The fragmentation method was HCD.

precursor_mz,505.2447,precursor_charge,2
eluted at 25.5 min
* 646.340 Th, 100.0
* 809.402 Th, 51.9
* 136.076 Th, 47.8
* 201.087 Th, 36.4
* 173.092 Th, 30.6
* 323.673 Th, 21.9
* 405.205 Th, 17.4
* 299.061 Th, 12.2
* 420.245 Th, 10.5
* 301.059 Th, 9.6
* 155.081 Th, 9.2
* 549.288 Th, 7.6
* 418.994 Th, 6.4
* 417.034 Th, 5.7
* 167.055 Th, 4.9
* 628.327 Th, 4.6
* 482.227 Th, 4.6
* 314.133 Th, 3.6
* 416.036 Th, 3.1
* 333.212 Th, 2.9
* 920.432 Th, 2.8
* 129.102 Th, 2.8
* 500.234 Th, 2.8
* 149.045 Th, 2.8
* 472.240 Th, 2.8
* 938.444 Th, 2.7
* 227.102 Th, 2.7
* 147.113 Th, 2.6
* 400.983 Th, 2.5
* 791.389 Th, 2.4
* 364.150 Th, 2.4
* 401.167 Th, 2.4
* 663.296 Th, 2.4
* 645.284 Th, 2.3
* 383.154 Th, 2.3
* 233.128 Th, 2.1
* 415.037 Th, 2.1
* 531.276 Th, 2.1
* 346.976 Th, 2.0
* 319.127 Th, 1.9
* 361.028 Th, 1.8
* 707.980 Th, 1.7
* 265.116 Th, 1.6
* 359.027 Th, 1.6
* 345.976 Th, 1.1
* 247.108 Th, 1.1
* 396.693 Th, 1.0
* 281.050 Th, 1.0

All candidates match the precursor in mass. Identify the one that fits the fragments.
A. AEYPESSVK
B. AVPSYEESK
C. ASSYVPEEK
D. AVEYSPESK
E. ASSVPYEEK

A, AEYPESSVK. Tally of matched b and y ions: 11 for A, 2 for B, 3 for C, 2 for D and 3 for E.

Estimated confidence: 99%
Identified fragments:
| m/z | ion |
|---|---|
| 646.340 | y6 |
| 809.402 | y7 |
| 136.076 | imm(Y) |
| 201.087 | b2 |
| 173.092 | a2 |
| 323.673 | y6++ |
| 405.205 | y7++ |
| 420.245 | y4 |
| 549.288 | y5 |
| 628.327 | y6-H2O |
| 314.133 | int. PES |
| 333.212 | y3 |
| 920.432 | y8-H2O |
| 129.102 | y1-H2O |
| 500.234 | int. PESSV |
| 938.444 | y8 |
| 227.102 | int. PE |
| 147.113 | y1 |
| 791.389 | y7-H2O |
| 364.150 | b3 |
| 401.167 | int. PESS |
| 531.276 | y5-H2O |
| 396.693 | y7-NH3++ |